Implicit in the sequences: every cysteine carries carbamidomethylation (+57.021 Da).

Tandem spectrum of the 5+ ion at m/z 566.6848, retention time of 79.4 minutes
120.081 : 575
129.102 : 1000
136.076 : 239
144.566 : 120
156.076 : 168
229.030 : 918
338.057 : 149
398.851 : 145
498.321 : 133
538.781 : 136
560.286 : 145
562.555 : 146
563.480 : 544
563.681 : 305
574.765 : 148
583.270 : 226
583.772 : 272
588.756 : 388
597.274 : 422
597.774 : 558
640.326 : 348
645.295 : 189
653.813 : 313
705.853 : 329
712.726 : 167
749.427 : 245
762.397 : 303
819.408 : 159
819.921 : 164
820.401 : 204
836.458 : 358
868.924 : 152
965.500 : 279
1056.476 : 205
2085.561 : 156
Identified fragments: 120.081 = F immonium, 136.076 = Y immonium, 560.286 = b4-NH3, 588.756 = b9-NH3++, 597.274 = b9++, 597.774 = b9++ isotope, 640.326 = y11++, 645.295 = b10-NH3++, 653.813 = b10++, 705.853 = y12++, 749.427 = y6, 762.397 = y13++, 836.458 = y7, 868.924 = b14++, 965.500 = y8, 1056.476 = b8
Peptide candidates:
  KYERDSNYHLLMSVQESLERKFG, 90%
PTMs: none
Elemental formula: C124H193N35O39S
Theoretical neutral mass: 2828.3916 Da
Precursor mass error: -1.4 ppm
Cleavages seen: 9 of 22
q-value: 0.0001
Taxon: Homo sapiens
Precursor neutral mass: 2828.388 Da
Order taken from the database: K1-Y8, S13-V14, L18-G23

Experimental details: Sample source (organism): Homo sapiens. Experimental condition: material: frontal cortex; clinical group: Alzheimer's disease. The digest was prepared with Lys-N. Instrument used: Orbitrap Eclipse. Fragmentation used: HCD.